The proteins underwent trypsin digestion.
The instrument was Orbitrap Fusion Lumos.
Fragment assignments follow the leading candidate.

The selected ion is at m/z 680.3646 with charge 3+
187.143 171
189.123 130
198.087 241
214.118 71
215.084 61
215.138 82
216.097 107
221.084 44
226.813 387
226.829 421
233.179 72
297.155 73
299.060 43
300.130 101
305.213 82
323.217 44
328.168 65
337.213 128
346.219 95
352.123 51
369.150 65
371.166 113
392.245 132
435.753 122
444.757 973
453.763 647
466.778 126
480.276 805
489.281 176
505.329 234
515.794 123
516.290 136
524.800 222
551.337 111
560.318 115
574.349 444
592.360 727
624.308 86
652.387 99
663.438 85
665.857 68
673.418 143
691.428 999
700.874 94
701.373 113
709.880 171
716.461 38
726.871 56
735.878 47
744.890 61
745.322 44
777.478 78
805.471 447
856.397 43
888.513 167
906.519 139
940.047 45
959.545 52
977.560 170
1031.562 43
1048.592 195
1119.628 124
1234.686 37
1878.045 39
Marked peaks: y2 = 189.123, b1 = 392.245, b2 = 505.329, b3 = 592.360, b4 = 691.428, b5 = 805.471, b6 = 906.519, b7 = 977.560, b8 = 1048.592, b9 = 1119.628, b3-H2O = 574.349, b4-H2O = 673.418, b6-H2O = 888.513, b7-H2O = 959.545, b8-NH3 = 1031.562, a4 = 663.438, a5 = 777.478, internal AAA = 214.118, internal AGGN = 300.130, cleaved tag = 305.213
Likeliest peptide: (tmtpro)-SLSVNTAAAGGNASLMTIG [0.99]
Modified residues: a TMTpro tag on the N-terminus
Precursor error: +1.5 ppm
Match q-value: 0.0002
Measured neutral mass: 2038.072 Da
Order not fixed by the main ion series: G10-T17, I18-G19